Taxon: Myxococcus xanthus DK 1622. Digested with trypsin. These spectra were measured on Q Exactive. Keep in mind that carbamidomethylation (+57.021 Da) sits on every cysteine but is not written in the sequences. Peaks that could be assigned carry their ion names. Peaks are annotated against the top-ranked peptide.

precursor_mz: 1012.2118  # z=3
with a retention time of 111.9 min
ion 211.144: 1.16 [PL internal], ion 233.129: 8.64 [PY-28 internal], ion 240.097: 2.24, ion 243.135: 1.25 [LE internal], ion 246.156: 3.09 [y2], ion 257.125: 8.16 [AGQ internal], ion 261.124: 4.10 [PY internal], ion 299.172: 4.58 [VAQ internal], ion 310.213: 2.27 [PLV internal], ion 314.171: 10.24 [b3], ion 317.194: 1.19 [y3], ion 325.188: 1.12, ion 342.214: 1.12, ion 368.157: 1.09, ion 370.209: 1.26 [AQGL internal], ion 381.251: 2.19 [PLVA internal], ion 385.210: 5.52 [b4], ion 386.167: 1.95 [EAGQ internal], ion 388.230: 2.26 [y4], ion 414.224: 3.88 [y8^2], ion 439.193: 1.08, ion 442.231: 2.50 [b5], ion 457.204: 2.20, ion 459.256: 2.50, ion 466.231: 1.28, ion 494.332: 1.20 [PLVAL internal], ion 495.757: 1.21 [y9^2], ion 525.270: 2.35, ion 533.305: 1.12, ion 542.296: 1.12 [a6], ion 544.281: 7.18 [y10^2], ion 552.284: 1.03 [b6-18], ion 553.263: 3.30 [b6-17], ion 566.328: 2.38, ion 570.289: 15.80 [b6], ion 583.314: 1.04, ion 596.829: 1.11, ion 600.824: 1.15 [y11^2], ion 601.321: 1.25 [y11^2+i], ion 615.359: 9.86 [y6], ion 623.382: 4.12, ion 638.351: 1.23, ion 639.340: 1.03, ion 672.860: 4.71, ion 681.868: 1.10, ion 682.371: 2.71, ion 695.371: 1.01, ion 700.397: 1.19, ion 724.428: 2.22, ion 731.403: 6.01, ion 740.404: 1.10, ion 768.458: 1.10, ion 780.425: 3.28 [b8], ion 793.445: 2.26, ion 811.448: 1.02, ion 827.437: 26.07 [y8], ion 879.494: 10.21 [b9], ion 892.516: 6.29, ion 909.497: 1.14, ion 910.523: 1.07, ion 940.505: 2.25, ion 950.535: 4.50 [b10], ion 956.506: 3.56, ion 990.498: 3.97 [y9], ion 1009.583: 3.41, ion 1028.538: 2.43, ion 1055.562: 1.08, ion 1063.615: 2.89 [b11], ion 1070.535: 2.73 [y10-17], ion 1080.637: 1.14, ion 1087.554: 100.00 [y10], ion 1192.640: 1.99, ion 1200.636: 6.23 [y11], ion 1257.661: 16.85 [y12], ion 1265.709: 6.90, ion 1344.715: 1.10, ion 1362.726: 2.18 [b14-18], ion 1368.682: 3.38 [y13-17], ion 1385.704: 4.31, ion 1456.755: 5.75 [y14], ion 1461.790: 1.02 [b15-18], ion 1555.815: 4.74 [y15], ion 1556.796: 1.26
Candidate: ALEAGQPLVALETSVVAQGLPYPDNLAAAR
Certainty: very high
PTMs: none
Precursor error: +0.0 ppm
Backbone bonds with an ion: 19 of 29
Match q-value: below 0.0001
Measured neutral mass: 3033.614 Da